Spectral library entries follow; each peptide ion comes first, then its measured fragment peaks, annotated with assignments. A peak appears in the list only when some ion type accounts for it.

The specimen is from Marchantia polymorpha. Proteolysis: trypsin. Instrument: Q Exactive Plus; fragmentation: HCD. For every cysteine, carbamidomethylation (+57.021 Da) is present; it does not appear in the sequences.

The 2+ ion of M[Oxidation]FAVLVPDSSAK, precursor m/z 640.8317
[120.081]=332 <immonium F>
[129.102]=95 <y1-H2O>
[130.086]=54 <y1-NH3>
[147.112]=75 <y1>
[197.129]=56 <int(VP)>
[200.139]=40 <y2-H2O>
[213.086]=44 <int(PD)>
[213.159]=39 <int(VL)>
[231.113]=84 <b2-CH4SO>
[267.116]=599 <a2>
[284.196]=52 <int(AVL)>
[295.110]=736 <b2>
[300.119]=57 <int(PDS)>
[302.149]=131 <b3-CH4SO>
[305.180]=40 <y3>
[348.136]=34 <b3-H2O>
[366.148]=739 <b3>
[392.212]=167 <y4>
[437.221]=67 <a4>
[465.217]=138 <b4>
[578.300]=67 <b5>
[586.284]=78 <y6-H2O>
[604.293]=999 <y6>
[608.830]=84 <parent-CH4SO(2+)>
[703.361]=342 <y7>
[816.444]=510 <y8>
[915.514]=376 <y9>
[986.550]=379 <y10>
[1133.623]=57 <y11>
Confidence in the match: 99%

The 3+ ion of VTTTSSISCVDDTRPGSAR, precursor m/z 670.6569
[173.128]=373 <a2>
[175.119]=263 <y1>
[183.112]=171 <b2-H2O>
[185.091]=185 <int(TT-H2O)>
[201.123]=334 <b2>
[203.102]=109 <int(TT)>
[284.158]=197 <b3-H2O>
[372.709]=431 <y7(2+)>
[430.222]=139 <y8(2+)>
[487.260]=105 <y5>
[617.284]=126 <y11(2+)>
[660.800]=674 <y12(2+)>
[717.342]=324 <y13(2+)>
[744.413]=177 <y7>
[760.861]=659 <y14(2+)>
[804.374]=999 <y15(2+)>
[854.897]=689 <y16(2+)>
[896.412]=138 <y17-H2O(2+)>
[905.422]=875 <y17(2+)>
[955.949]=147 <y18(2+)>
Confidence in the match: 99%